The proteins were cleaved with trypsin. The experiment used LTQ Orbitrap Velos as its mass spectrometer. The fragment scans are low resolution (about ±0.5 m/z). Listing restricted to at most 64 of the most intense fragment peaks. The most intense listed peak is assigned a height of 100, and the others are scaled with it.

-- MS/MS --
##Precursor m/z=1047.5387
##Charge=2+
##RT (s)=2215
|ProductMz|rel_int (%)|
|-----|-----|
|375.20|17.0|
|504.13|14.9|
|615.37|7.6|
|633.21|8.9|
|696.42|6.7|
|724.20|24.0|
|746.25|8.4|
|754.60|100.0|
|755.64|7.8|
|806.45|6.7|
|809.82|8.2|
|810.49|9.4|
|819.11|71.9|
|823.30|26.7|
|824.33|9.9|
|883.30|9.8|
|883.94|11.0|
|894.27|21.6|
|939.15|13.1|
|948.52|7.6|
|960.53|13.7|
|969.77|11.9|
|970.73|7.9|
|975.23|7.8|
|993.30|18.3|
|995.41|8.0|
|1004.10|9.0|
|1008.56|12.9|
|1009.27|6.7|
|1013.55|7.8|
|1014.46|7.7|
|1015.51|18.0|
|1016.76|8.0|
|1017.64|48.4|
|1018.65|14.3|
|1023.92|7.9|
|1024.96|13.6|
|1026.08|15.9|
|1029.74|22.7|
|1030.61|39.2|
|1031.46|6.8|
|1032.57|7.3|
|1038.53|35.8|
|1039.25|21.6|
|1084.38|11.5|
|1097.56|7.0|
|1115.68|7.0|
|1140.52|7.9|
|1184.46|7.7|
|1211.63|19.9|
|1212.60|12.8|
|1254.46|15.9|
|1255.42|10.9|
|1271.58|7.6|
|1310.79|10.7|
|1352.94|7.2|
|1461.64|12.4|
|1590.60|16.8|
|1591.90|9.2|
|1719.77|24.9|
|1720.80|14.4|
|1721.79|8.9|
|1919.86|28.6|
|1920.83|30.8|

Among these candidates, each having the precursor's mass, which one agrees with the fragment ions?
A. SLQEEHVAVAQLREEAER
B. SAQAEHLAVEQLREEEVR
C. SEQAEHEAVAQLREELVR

The answer is A. Matched fragment ions of the b and y series: 18 for A, 3 for B and 5 for C.

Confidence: near certain
Peak identities:
y3 375.20
y4 504.13
y5 633.21
y8 1030.61
y11 1271.58
y13(2+) 754.60
y14(2+) 819.11
y15(2+) 883.30
y17(2+) 1004.10
b6 724.20
b7 823.30
b8 894.27
b9 993.30
b13 1461.64
b14 1590.60
b15 1719.77
b17 1919.86
b17(2+) 960.53
y5-18 615.37
y8-17 1013.55
y9-17 1084.38
y11-17 1254.46
y14-18(2+) 809.82
b7-17 806.45
b9-18 975.23
a6 696.42
precursor-18(2+) 1038.53
precursor-17(2+) 1039.25
b7 M+1 824.33
y8 M+1 1031.46
y11-17 M+1 1255.42
b15 M+1 1720.80
b17 M+1 1920.83